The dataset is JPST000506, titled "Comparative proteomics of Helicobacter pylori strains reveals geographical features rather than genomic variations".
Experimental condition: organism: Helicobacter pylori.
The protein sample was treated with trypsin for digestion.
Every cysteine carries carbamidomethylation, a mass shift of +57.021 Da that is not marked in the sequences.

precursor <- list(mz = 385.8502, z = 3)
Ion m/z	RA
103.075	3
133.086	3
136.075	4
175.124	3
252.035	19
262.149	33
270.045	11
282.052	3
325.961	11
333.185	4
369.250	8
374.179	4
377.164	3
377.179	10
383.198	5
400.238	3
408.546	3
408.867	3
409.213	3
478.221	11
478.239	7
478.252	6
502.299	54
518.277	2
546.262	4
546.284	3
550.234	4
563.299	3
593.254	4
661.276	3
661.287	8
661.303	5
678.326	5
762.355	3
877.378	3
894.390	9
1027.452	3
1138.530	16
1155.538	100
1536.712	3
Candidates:
1) KRDYDTDSR - 99%
Formula: C46H74N16O19
Share of listed intensity explained: 52%
Order not fixed by the main ion series: R2-Y4, S8-R9
Peaks accounted for: imm(Y) (136.075), y2 (262.149), y3 (377.179), b3-NH3 (383.198), y4 (478.221), b4-NH3 (546.262), b4 (563.299), y5 (593.254), b5-NH3 (661.287), b5 (678.326), b6-NH3 (762.355), b7-NH3 (877.378), b7 (894.390), y8 (1027.452), precursor (1155.538)